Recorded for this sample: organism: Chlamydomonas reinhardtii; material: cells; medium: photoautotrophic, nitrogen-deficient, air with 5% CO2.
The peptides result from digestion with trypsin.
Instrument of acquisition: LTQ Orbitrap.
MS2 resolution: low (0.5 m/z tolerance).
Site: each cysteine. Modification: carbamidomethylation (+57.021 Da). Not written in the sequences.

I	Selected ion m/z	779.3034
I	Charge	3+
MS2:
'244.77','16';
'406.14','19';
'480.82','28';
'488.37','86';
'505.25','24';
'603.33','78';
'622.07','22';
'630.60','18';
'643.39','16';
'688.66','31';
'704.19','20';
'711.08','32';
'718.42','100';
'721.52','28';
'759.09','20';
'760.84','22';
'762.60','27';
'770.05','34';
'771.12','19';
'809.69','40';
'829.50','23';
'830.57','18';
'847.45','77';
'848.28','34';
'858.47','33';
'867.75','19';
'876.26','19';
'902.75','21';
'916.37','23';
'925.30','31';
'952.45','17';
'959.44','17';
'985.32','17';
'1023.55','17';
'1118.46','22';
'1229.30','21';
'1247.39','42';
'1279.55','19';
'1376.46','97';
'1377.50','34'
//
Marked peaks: 718.42: y6; 1376.46: b11; 488.37: y4; 603.33: y5; 847.45: y7; 1247.39: b10; 809.69: b13²⁺; 1377.50: b11 13C; 848.28: y7 13C; 858.47: b14-H2O²⁺; 925.30: b15²⁺; 688.66: b11²⁺; 480.82: y8²⁺; 505.25: b4; 829.50: y7-H2O; 1118.46: b9; 760.84: b13-H3PO4²⁺; 876.26: b15-H3PO4²⁺; 867.75: b14²⁺ or y15-H3PO4²⁺; 406.14: b3; 985.32: b8-H2O; 244.77: y4²⁺
Best candidate: IYEVSDS(+79.97)EDEELEDDPSER
Estimated confidence: 0.50
Not ruled out: IYEVS(+79.97)DSEDEELEDDPSER (prob. 0.45); IY(+79.97)EVSDSEDEELEDDPSER (prob. 0.05)
Measured neutral mass: 2334.888 Da